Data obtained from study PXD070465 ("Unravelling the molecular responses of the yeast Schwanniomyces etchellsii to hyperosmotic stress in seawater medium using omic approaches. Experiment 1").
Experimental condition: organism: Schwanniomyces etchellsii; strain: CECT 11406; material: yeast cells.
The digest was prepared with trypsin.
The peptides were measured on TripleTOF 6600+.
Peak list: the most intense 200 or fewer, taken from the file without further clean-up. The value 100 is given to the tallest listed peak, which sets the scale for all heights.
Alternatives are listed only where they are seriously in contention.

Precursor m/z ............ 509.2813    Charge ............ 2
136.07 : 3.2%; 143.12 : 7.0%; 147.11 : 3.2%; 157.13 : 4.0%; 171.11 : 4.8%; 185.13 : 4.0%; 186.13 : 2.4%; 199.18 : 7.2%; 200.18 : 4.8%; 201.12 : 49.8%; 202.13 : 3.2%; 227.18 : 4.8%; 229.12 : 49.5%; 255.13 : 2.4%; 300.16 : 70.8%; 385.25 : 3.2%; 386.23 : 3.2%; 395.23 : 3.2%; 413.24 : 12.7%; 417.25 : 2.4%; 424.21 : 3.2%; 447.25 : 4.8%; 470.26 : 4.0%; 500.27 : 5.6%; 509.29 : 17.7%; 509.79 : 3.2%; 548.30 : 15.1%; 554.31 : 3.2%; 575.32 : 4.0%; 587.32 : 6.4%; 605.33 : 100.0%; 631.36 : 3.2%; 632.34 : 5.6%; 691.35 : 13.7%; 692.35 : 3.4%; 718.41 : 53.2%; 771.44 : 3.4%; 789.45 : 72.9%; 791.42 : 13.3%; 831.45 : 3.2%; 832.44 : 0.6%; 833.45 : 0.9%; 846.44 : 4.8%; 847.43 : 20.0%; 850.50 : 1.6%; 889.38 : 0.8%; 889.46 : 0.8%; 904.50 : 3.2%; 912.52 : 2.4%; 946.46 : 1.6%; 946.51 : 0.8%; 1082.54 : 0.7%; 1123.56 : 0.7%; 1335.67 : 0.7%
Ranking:
1. DLALGTSGVGK	99%
Calculated mass: 1016.5502 Da | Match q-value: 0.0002 | Measured neutral mass: 1016.548 Da | Residues whose order the peaks leave open: D1-L2, S7-G10
Matched peaks: 605.33 y7, 789.45 y9, 300.16 b3, 718.41 y8, 201.12 a2, 229.12 b2, 548.30 y6, 413.24 b4, 143.12 LG-28 internal, 587.32 y7-18, 500.27 p-18^2, 171.11 LG internal, 447.25 y5, 470.26 b5, 771.44 y9-18, 147.11 y1, 386.23 y9-18^2, 395.23 y9^2